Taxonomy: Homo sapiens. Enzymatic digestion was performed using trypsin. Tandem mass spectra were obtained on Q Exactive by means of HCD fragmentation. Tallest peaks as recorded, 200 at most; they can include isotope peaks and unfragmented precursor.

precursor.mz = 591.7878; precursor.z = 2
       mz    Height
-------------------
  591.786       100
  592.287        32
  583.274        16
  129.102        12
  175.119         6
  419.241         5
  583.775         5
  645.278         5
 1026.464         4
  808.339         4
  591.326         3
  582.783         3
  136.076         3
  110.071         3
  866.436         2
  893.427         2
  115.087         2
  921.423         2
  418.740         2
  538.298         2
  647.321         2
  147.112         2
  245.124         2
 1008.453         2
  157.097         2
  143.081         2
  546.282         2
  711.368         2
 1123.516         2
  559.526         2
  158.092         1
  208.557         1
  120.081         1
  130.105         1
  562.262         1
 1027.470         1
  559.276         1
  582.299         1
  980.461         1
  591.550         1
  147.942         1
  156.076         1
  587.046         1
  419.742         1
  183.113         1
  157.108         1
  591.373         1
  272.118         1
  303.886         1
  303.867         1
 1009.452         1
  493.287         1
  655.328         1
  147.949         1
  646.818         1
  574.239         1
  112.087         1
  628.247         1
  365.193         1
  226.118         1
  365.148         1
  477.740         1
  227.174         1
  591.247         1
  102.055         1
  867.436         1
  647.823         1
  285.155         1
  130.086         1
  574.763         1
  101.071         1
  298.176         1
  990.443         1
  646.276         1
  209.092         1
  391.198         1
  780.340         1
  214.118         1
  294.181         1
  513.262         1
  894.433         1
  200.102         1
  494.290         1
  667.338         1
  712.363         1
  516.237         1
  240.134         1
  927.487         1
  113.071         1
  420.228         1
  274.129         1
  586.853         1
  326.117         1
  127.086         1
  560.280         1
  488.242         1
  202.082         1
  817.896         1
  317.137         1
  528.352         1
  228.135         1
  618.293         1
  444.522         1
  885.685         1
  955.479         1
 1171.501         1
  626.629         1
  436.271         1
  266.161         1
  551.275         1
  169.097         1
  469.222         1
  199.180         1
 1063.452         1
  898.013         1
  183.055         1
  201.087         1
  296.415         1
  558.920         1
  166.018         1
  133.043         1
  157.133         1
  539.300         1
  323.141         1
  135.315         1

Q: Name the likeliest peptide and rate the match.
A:
1) RC(+57.02)AQEYLSR, confident

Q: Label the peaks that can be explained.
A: precursor++ 591.79, precursor++ iso1 592.29, precursor-NH3++ 583.27, y1+ 175.12, precursor-NH3++ iso1 583.78, b5+ 645.28, y8+ 1026.46, b6+ 808.34, precursor-H2O++ 582.78, imm. Y 136.08, y7+ 866.44, a7+ 893.43, b7+ 921.42, y4+ 538.30, y2-NH3+ 245.12, b8+ 1008.45, y1-NH3+ 158.09, y8+ iso1 1027.47, a8+ 980.46, y1-H2O+ 157.11, b8+ iso1 1009.45, imm. R-NH3 112.09, b5-NH3+ 628.25, imm. E 102.06, y7+ iso1 867.44, imm. Q 101.07, b8-H2O+ 990.44, b5+ iso1 646.28, a6+ 780.34, a7+ iso1 894.43, int. AQ 200.10, y5+ 667.34, b4+ 516.24, a4+ 488.24, b2+ 317.14, imm. C(cam) 133.04, y4+ iso1 539.30, b5++ 323.14

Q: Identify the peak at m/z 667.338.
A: m/z 667.338 is due to y5+, that is, the last 5 residues (EYLSR), charge 1+.

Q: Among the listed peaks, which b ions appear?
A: b2, b4, b5, b6, b7 and b8.

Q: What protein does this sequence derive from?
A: Transforming acidic coiled-coil-containing protein 2 (TACC2, O95359), residues 2858 to 2866.